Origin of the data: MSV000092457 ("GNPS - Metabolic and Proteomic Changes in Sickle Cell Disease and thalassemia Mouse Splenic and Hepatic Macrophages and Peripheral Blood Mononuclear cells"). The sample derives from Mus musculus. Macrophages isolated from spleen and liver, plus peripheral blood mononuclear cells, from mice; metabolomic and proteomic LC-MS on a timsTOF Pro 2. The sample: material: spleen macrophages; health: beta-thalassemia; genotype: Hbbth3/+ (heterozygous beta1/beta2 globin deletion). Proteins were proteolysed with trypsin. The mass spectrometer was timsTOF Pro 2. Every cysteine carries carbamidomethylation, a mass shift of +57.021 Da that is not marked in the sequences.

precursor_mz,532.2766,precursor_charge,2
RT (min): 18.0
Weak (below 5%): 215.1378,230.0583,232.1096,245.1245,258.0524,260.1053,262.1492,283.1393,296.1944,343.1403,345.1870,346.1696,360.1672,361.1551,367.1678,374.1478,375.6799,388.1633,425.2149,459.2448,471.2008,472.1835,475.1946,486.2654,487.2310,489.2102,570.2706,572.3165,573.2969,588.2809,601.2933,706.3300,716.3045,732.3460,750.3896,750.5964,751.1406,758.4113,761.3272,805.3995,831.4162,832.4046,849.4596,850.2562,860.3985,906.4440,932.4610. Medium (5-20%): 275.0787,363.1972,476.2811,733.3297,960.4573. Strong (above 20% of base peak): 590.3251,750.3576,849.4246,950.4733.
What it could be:
- ITVCNITSR, probability 0.99
Modified residues: only the fixed ones
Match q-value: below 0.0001
Assignments: 262.1492 y2 | 363.1972 y3 | 476.2811 y4 | 590.3251 y5 | 750.3576 y6 | 375.6799 y6++ | 849.4246 y7 | 425.2149 y7++ | 950.4733 y8 | 215.1378 b2 | 588.2809 b5 | 245.1245 y2-NH3 | 345.1870 y3-H2O | 346.1696 y3-NH3 | 572.3165 y5-H2O | 573.2969 y5-NH3 | 732.3460 y6-H2O | 733.3297 y6-NH3 | 367.1678 y6-NH3++ | 831.4162 y7-H2O | 832.4046 y7-NH3 | 932.4610 y8-H2O | 296.1944 b3-H2O | 570.2706 b5-H2O | 232.1096 internal VC-CO | 260.1053 internal VC | 275.0787 internal CN | 343.1403 internal TVC-H2O | 361.1551 internal TVC | 374.1478 internal VCN | 388.1633 internal CNI | 475.1946 internal TVCN | 487.2310 internal VCNI | 489.2102 internal CNIT